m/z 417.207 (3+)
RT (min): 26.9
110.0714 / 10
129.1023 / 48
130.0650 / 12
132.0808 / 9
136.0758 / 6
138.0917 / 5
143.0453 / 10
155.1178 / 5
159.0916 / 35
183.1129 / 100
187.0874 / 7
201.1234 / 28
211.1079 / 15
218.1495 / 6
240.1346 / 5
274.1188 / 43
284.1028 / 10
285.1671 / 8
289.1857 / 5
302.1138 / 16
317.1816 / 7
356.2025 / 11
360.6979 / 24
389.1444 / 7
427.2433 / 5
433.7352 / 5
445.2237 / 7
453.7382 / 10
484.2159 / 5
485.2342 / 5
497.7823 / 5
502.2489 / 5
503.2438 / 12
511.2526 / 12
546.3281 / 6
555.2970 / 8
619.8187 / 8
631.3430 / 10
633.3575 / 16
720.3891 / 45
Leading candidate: EVDWSSEKAKA
Confidence: 99%
PTMs: none | Elemental formula: C54H84N14O20 | Monoisotopic mass: 1248.5986 Da | Matched intensity: 39% | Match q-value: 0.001 | Taxon: Homo sapiens
Assignments:
110.0714 / 10 = n/a
129.1023 / 48 = n/a
130.0650 / 12 = n/a
132.0808 / 9 = n/a
136.0758 / 6 = n/a
138.0917 / 5 = n/a
143.0453 / 10 = n/a
155.1178 / 5 = n/a
159.0916 / 35 = immonium W
183.1129 / 100 = n/a
187.0874 / 7 = n/a
201.1234 / 28 = a2
211.1079 / 15 = b2-H2O
218.1495 / 6 = y2
240.1346 / 5 = n/a
274.1188 / 43 = n/a
284.1028 / 10 = n/a
285.1671 / 8 = n/a
289.1857 / 5 = y3
302.1138 / 16 = n/a
317.1816 / 7 = y6²⁺
356.2025 / 11 = n/a
360.6979 / 24 = y7²⁺
389.1444 / 7 = internal DWS
427.2433 / 5 = n/a
433.7352 / 5 = n/a
445.2237 / 7 = y8-NH3²⁺
453.7382 / 10 = y8²⁺
484.2159 / 5 = n/a
485.2342 / 5 = n/a
497.7823 / 5 = n/a
502.2489 / 5 = y9-H2O²⁺
503.2438 / 12 = n/a
511.2526 / 12 = y9²⁺
546.3281 / 6 = y5
555.2970 / 8 = n/a
619.8187 / 8 = n/a
631.3430 / 10 = n/a
633.3575 / 16 = y6
720.3891 / 45 = y7

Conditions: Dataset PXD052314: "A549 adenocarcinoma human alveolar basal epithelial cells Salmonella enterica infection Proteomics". The study's record names Escherichia coli and Homo sapiens. Recorded for this sample: strain: A549; material: cells. Sample preparation did not include digestion with a protease. Instrument: Orbitrap Exploris 480 (fragmentation by HCD).